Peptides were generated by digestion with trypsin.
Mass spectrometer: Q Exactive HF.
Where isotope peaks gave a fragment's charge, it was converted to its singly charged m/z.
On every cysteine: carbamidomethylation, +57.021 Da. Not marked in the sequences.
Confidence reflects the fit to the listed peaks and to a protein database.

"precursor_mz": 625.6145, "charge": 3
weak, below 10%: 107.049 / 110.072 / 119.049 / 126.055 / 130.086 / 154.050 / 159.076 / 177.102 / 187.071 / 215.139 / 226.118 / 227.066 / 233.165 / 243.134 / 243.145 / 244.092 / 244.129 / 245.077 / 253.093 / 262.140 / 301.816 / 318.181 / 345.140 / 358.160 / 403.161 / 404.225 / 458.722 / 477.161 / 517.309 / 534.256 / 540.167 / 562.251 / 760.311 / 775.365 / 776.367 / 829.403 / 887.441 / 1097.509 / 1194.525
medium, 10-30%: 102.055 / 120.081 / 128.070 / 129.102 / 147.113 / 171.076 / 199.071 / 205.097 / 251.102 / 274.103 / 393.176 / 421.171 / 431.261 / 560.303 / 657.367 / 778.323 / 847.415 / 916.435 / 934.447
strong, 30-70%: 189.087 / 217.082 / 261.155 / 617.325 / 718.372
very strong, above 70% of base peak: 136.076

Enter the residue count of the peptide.
Peptide length = 17 residues.

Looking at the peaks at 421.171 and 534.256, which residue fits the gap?
The match is leucine or isoleucine (L/I): gap 113.085, residue mass 113.084.

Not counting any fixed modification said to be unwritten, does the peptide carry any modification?
None to report.

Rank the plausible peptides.
SEGFIEDYSETGEGINK
Confidence in the match: firm

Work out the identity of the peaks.
Imm-E 102.055
Imm-F 120.081
y1-H2O 129.102
y1-NH3 130.086
Imm-Y 136.076
y1 147.113
internal TG 159.076
internal GF-CO 177.102
internal EG 187.071
a2 189.087
b2-H2O 199.071
internal GF 205.097
internal IE-CO 215.139
b2 217.082
internal ED-H2O 227.066
internal IE 243.134
y2-H2O 243.145
internal GEG 244.092
y2-NH3 244.129
internal ED 245.077
internal YS 251.102
y2 261.155
b3 274.103
internal GFI 318.181
internal TGEG 345.140
internal IED 358.160
a4 393.176
b4-H2O 403.161
b4 421.171
y4 431.261
y9-H2O²⁺ 458.722
b5 534.256
y5 560.303
y6 617.325
y7 718.372
b7-H2O 760.311
b7 778.323
y8-H2O 829.403
y8 847.415
y9-H2O 916.435
y9 934.447
y10 1097.509
y11-H2O 1194.525

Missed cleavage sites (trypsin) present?
No.

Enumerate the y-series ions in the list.
y1, y2, y4, y5, y6, y7, y8, y9 and y10.

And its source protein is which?
Small ribosomal subunit protein uS8 (rpsH, P73307), residues 42 to 58.